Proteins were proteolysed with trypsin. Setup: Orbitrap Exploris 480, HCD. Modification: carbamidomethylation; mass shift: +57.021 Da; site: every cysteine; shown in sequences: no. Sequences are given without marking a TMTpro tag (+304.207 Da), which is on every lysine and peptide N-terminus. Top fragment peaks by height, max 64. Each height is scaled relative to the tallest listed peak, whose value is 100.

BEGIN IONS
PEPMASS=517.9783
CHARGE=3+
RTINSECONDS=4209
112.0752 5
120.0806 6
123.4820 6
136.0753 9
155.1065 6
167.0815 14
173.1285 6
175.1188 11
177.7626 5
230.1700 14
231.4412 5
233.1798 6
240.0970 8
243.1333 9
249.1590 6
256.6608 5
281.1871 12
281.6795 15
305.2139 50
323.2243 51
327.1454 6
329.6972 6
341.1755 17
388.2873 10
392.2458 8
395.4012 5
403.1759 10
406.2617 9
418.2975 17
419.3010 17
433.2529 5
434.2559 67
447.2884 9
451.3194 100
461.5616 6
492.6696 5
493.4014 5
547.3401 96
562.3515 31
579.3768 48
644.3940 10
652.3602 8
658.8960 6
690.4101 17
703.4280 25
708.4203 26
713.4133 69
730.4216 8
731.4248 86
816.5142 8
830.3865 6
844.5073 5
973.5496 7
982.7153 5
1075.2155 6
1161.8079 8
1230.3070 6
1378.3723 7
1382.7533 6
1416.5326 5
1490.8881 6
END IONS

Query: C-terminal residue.
K, that is, lysine.

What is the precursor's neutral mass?
Applying (m/z − 1.00728) × 3 yields 1550.913 Da.

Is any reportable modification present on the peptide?
No, none.

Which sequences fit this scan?
ELPSLEQK (prob. 99%)

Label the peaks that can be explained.
y1: 451.3194
y2: 579.3768
y3: 708.4203
b1: 434.2559
b2: 547.3401
b3: 644.3940
b4: 731.4248
b5: 844.5073
b6: 973.5496
y2-17: 562.3515
y2-17^2: 281.6795
y3-18: 690.4101
b4-18: 713.4133
a1: 406.2617
a4: 703.4280
a5: 816.5142
LE internal: 243.1333
tag ion: 305.2139

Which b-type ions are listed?
b1, b2, b3, b4, b5 and b6.